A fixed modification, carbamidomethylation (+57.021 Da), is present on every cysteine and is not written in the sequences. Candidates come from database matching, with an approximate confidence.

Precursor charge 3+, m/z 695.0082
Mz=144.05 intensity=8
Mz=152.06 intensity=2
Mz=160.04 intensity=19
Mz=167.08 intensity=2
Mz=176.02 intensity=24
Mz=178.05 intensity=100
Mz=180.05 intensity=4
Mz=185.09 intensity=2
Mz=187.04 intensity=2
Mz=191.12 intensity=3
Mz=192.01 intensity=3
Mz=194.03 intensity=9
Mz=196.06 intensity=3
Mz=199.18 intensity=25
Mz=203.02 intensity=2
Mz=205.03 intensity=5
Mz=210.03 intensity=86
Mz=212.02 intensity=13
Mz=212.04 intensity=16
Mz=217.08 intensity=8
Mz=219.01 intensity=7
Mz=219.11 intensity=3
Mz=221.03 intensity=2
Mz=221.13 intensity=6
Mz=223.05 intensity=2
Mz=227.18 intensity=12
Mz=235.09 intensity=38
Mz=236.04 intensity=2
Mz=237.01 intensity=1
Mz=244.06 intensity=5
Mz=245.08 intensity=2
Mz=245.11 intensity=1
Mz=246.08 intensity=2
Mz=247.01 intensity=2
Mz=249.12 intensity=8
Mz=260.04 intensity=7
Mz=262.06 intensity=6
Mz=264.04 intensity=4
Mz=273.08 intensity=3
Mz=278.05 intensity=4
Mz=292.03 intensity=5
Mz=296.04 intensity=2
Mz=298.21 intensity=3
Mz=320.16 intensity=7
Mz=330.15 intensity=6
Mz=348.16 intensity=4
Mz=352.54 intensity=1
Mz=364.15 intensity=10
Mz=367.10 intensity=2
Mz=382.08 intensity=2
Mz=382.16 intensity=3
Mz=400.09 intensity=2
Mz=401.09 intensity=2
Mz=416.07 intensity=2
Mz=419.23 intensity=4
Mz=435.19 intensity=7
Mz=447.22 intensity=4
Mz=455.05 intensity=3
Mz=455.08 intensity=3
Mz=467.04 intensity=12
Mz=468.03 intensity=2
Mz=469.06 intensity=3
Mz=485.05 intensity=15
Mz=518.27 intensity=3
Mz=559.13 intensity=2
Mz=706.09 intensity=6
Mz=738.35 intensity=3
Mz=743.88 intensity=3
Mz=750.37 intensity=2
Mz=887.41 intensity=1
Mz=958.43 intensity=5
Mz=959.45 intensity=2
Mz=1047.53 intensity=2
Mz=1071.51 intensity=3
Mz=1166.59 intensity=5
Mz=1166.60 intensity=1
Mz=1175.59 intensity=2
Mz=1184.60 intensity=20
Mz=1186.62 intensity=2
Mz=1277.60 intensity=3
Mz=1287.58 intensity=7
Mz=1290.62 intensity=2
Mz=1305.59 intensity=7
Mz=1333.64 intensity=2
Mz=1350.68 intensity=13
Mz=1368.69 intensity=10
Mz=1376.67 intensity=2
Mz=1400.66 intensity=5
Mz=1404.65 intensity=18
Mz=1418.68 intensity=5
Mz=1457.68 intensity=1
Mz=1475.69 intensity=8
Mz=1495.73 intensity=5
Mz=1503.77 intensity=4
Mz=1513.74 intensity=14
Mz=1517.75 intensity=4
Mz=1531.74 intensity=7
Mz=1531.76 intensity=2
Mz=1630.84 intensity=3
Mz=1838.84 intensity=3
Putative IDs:
#1 IIANDQGNRTTPSYVAFTD | 45%
#2 ILANDQGNRTTPSYVAFTD | 45%
Observed mass: 2082.003 Da
Annotated peaks under the best match: [(199.18, "a(2)+"), (217.08, "y(2)-H2O+"), (227.18, "b(2)+"), (235.09, "y(2)+"), (298.21, "b(3)+"), (320.16, "int(AFT)"), (330.15, "int(PSY-H2O)"), (348.16, "int(PSY)"), (364.15, "y(3)-H2O+"), (382.16, "y(3)+"), (419.23, "int(VAFT)"), (435.19, "y(4)-H2O+"), (447.22, "int(PSYV)"), (518.27, "int(PSYVA)"), (1166.59, "b(11)-H2O+"), (1184.60, "b(11)+"), (1350.68, "b(13)-H2O+"), (1368.69, "b(13)+"), (1503.77, "a(14)+"), (1513.74, "b(14)-H2O+"), (1531.74, "b(14)+"), (1838.84, "y(17)-H2O+")]

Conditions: Organism of origin: Homo sapiens. The sample: strain: Sf9 insect cells (expression host); material: purified recombinant Sgk3 protein; extract: GluC digest. Protease used: Glu-C. Spectrometer: Q Exactive. These are deconvoluted peaks, so an ion of higher charge, the precursor included, can appear at its 1+ m/z.